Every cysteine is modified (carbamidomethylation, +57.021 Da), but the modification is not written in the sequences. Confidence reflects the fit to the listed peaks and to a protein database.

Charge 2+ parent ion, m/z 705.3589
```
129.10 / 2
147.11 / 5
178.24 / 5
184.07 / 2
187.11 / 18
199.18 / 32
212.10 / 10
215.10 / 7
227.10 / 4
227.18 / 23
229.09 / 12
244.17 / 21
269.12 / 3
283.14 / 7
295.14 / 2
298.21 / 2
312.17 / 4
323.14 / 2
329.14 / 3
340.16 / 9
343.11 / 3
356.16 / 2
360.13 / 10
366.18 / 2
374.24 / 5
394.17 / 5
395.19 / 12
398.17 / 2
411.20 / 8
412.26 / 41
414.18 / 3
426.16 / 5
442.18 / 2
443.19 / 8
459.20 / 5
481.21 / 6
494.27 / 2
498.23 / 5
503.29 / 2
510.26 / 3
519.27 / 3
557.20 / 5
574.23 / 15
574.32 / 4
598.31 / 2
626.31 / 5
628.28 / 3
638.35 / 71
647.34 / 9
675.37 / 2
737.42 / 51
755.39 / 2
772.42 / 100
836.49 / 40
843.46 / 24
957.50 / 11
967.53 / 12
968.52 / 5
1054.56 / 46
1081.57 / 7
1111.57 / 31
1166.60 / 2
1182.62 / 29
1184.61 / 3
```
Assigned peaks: 147.11 [y1], 244.17 [y2], 412.26 [y4], 638.35 [y6], 737.42 [y7], 836.49 [y8], 967.53 [y9], 1081.57 [y10], 598.31 [y11++], 215.10 [b2], 329.14 [b3], 443.19 [b4], 574.23 [b5], 129.10 [y1-H2O], 426.16 [b4-NH3], 557.20 [b5-NH3], 187.11 [a2], 360.13 [internal NNM], 395.19 [internal PEPA], 459.20 [internal VNNM]
Sequences that fit:
#1 DVNNMVVPEPAPK [99%]
PTMs: none; Formula: C61H100N16O20S; Theoretical neutral mass: 1408.7021 Da; Share of listed intensity explained: 43%; Backbone bonds with an ion: 9 of 12; Protein: Alpha-methylacyl-CoA racemase (LOC113493293, A0A7E5VFB5); Protein's organism: Trichoplusia ni; Order not shown by the fragments: D1-V2, P8-E9, P10-A11

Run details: Organisms in this study: Spodoptera frugiperda and Trichoplusia ni. Experimental condition: strain: High Five; material: cells; extract: tryptic peptides, high pH reversed-phase prefractionated; method: MaxQuant Andromeda peak list, HCD FTMS. The proteins were cleaved with trypsin. These are deconvoluted peaks, so an ion of higher charge, the precursor included, can appear at its 1+ m/z.